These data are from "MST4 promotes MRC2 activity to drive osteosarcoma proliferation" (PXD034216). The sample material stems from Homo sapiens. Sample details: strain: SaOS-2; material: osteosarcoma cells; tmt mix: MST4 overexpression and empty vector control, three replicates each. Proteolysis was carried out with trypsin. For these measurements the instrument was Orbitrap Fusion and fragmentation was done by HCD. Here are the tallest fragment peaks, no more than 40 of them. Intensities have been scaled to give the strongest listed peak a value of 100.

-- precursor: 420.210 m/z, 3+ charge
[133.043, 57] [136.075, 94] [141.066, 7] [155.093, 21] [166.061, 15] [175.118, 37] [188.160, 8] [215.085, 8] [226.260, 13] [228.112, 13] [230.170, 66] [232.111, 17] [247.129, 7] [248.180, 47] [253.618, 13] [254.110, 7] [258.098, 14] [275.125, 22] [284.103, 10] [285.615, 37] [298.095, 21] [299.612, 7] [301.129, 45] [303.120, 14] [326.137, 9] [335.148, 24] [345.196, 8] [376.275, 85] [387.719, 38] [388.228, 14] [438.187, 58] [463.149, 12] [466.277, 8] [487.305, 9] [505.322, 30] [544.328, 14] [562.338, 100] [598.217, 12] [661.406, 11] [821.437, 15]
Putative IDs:
#1 YHHC(cam)VGEK(tmt)	confident
Modified residues: carbamidomethylation on C4 and a TMT 6/10/11-plex tag on K8
Matched intensity: 62%
Backbone bonds with an ion: 6 of 7
Protein: 5'(3')-deoxyribonucleotidase, cytosolic type (NT5C, Q8TCD5)
Position in protein: 105-112
Organism: Homo sapiens
Annotation:
* 133.043 = immonium C(cam)
* 136.075 = immonium Y
* 230.170 = tag ion
* 247.129 = internal-HH-CO
* 275.125 = internal-HH
* 298.095 = internal-HC(cam)
* 299.612 = b4 2+
* 301.129 = b2
* 376.275 = y1
* 438.187 = b3
* 487.305 = y2-H2O
* 505.322 = y2
* 544.328 = y3-H2O
* 562.338 = y3
* 598.217 = b4
* 661.406 = y4
* 821.437 = y5